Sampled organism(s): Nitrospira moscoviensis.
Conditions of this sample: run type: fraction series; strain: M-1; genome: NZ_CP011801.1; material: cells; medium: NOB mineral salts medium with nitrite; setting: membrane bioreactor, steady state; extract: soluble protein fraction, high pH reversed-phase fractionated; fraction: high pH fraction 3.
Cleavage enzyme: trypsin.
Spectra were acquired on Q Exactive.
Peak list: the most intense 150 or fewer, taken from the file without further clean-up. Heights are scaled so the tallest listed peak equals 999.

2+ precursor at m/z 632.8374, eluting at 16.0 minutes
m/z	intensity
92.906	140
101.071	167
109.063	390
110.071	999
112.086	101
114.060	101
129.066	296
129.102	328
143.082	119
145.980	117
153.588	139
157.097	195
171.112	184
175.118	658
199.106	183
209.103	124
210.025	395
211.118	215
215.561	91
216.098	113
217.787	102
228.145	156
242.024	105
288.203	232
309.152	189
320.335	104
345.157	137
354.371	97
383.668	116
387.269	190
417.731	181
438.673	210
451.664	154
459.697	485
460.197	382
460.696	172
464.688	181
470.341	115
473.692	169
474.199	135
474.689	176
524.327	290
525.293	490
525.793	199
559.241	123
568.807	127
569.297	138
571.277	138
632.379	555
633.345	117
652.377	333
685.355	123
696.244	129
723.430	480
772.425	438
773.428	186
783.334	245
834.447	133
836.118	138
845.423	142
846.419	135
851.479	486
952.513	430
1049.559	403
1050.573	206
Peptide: GASPTQAQHVIR [0.99]
Intensity explained: 44%
Species: Nitrospira moscoviensis
Observed mass: 1263.660 Da
Stretches of unproven order: G1-A2
Assignments: 175.118: y1 | 288.203: y2 | 387.269: y3 | 524.327: y4 | 652.377: y5 | 723.430: y6 | 851.479: y7 | 952.513: y8 | 1049.559: y9 | 525.293: y9++ | 568.807: y10++ | 129.066: b2 | 216.098: b3 | 834.447: y7-NH3 | 417.731: y7-NH3++ | 101.071: a2 | 171.112: int PT-CO | 199.106: int PT | 110.071: immonium H | 112.086: immonium R-NH3 | 525.793: y9++ isotope